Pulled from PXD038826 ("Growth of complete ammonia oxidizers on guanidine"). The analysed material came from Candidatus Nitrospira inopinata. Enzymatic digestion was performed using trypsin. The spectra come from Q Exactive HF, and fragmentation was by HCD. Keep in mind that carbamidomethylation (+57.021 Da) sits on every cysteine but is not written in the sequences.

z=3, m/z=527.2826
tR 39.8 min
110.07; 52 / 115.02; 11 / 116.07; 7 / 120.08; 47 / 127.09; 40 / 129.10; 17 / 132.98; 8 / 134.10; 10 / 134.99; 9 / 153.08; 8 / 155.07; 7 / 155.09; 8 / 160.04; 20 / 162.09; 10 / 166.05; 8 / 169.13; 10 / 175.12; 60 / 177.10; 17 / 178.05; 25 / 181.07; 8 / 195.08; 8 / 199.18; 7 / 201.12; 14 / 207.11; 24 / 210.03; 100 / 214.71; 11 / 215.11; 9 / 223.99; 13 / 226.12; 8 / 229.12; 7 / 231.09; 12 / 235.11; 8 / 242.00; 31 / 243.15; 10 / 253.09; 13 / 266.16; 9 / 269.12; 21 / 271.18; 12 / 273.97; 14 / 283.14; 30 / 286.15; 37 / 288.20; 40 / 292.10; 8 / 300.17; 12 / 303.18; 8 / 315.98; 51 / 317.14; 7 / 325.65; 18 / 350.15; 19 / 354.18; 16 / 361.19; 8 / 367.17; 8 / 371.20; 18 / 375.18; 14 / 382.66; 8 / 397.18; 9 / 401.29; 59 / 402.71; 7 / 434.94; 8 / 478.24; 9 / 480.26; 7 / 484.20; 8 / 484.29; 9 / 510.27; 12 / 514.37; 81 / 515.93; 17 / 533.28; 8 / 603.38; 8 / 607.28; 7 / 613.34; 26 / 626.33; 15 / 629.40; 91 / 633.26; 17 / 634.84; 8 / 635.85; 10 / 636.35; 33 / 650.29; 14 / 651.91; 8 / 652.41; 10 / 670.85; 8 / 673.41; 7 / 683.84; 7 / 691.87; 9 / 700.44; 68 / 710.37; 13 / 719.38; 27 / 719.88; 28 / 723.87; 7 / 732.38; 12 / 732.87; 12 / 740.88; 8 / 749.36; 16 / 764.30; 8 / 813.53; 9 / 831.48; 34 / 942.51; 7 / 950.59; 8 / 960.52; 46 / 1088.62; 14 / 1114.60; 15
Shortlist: unassigned
Measured neutral mass: 1578.826 Da